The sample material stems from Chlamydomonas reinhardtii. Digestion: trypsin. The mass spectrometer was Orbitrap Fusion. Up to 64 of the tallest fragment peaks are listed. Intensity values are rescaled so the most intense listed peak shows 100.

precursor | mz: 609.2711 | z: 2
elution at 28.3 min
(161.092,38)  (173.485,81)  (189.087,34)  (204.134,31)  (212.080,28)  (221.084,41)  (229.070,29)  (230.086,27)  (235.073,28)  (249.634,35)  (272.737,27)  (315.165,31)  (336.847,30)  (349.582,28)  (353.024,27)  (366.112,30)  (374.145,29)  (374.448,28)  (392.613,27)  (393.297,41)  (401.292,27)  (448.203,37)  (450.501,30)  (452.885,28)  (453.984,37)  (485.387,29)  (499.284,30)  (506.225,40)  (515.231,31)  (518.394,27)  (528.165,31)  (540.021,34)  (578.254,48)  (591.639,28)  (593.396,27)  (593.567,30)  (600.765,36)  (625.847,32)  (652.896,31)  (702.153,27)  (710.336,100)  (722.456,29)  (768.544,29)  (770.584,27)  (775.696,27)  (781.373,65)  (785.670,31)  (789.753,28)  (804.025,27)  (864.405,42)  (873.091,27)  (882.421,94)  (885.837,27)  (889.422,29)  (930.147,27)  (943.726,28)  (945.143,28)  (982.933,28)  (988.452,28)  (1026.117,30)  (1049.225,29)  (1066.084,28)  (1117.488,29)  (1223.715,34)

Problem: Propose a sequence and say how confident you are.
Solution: TSM(+15.99)TAYVDEGK (99%)

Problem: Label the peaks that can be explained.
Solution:
y6: 710.336
y8: 882.421
y7: 781.373
y8-H2O: 864.405
y9-H2O++: 506.225
a2: 161.092
y4: 448.203
b2: 189.087
y3-H2O: 315.165
y2: 204.134
y9++: 515.231